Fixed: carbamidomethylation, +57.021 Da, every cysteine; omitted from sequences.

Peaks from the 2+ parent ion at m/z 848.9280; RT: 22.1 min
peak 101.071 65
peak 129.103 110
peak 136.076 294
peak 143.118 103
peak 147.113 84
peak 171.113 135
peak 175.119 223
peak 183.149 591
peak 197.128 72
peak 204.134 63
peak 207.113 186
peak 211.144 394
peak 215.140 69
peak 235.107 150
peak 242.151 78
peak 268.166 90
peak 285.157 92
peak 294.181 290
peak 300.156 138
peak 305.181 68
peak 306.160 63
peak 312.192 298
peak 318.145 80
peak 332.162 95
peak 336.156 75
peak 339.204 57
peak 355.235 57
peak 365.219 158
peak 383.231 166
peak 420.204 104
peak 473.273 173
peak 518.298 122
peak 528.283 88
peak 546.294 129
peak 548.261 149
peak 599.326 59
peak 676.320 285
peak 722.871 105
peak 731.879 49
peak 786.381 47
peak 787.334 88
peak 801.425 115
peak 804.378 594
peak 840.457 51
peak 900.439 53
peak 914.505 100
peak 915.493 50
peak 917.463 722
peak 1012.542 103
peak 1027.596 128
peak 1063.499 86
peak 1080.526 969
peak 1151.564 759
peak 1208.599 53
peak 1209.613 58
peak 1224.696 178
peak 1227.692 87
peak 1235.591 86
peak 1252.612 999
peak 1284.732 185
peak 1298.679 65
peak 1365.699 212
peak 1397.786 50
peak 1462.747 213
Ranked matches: {"YAPLTAYLQQQNMR": "99%"}
Mods: none
Precursor error: +0.7 ppm
Bond coverage: 12 of 13
Organism: Vibrio cholerae
Observed mass: 1695.841 Da
Order not shown by the fragments: Y1-A2
Annotation: 101.071 = imm Q | 136.076 = imm Y | 175.119 = y1 | 183.149 = internal-PL-CO | 197.128 = internal-LT-H2O | 207.113 = a2 | 211.144 = internal-PL | 215.140 = internal-LT | 235.107 = b2 | 242.151 = internal-LQ | 294.181 = internal-PLT-H2O | 306.160 = y2 | 312.192 = internal-PLT | 318.145 = internal-TAY-H2O | 332.162 = b3 | 336.156 = internal-TAY | 383.231 = internal-APLT | 420.204 = y3 | 518.298 = a5 | 528.283 = b5-H2O | 546.294 = b5 | 548.261 = y4 | 676.320 = y5 | 722.871 = y12-H2O^2 | 731.879 = y12^2 | 804.378 = y6 | 900.439 = y7-NH3 | 917.463 = y7 | 1063.499 = y8-NH3 | 1080.526 = y8 | 1151.564 = y9 | 1235.591 = y10-NH3 | 1252.612 = y10 | 1365.699 = y11 | 1462.747 = y12
Apparently also in the isolation window: AVEIGSLLLGRDPATGK (2+), giving 147.113 = y1 | 171.113 = b2 | 204.134 = y2 | 300.156 = b3 | 305.181 = y3 | 473.273 = y5 | 801.425 = y8 | 914.505 = y9 | 1027.596 = y10 | 1224.696 = b12 | 1284.732 = y13

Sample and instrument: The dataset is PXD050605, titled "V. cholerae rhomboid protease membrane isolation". organism=Vibrio cholerae O1 biovar El Tor str. N16961. The enzyme used for digestion was trypsin. Instrument of acquisition: Orbitrap Fusion Lumos.